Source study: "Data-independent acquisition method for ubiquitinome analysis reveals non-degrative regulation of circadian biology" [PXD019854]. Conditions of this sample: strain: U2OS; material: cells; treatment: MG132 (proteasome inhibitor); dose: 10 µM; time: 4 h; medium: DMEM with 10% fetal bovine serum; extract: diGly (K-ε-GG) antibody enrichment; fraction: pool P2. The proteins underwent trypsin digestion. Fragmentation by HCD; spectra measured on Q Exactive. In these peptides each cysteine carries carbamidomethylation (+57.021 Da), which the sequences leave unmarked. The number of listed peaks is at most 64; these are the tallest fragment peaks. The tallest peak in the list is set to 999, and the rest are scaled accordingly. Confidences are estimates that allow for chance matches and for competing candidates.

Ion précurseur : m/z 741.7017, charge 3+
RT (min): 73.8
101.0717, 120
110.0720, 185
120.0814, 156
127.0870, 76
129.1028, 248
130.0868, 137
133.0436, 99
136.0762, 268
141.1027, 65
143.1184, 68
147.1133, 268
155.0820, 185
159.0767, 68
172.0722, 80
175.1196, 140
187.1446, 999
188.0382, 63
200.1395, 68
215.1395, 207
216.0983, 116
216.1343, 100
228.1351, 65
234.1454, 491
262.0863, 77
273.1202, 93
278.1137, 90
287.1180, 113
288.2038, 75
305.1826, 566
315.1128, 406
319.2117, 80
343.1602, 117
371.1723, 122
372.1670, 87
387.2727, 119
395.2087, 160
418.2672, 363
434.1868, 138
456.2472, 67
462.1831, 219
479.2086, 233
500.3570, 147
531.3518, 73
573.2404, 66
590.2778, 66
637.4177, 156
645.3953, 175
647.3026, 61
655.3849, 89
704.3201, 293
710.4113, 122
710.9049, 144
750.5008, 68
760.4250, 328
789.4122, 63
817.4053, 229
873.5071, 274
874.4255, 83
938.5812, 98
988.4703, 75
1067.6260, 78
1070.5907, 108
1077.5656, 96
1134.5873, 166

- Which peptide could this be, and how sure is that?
  PGCFK[GG]IGNTGGM[Oxidation]LDNILASK
Estimated confidence: confident
Close rivals: none

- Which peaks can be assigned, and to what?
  {"120.0814": "imm. F", "127.0870": "a_2+", "129.1028": "y_1-H2O+", "130.0868": "y_1-NH3+", "133.0436": "imm. C(cam)", "147.1133": "y_1+", "155.0820": "b_2+", "159.0767": "internal-TG", "172.0722": "internal-GN", "200.1395": "internal-NI-CO", "216.0983": "internal-NT", "216.1343": "y_2-H2O+", "228.1351": "internal-NI", "234.1454": "y_2+", "262.0863": "internal-GGM[Oxidation]", "273.1202": "internal-GNT", "287.1180": "a_3+", "305.1826": "y_3+", "315.1128": "b_3+", "343.1602": "internal-LDN", "418.2672": "y_4+", "434.1868": "a_4+", "456.2472": "internal-LDNI", "462.1831": "b_4+", "531.3518": "y_5+", "645.3953": "y_6+", "704.3201": "b_5+", "760.4250": "y_7+", "789.4122": "a_6+", "817.4053": "b_6+", "873.5071": "y_8+", "874.4255": "b_7+", "988.4703": "b_8+", "1070.5907": "y_11-CH4SO+", "1077.5656": "y_10+", "1134.5873": "y_11+"}

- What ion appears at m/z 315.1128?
  The ion b_3+ accounts for m/z 315.1128: the first 3 residues (PGC), charge 1+.

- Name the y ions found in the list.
  y1, y2, y3, y4, y5, y6, y7, y8, y10 and y11.

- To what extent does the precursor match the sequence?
  Since the calculated m/z is 741.7014, the error works out to +0.4 ppm.

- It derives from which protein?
  ATP-citrate synthase (ACLY, P53396), residues 631 to 650.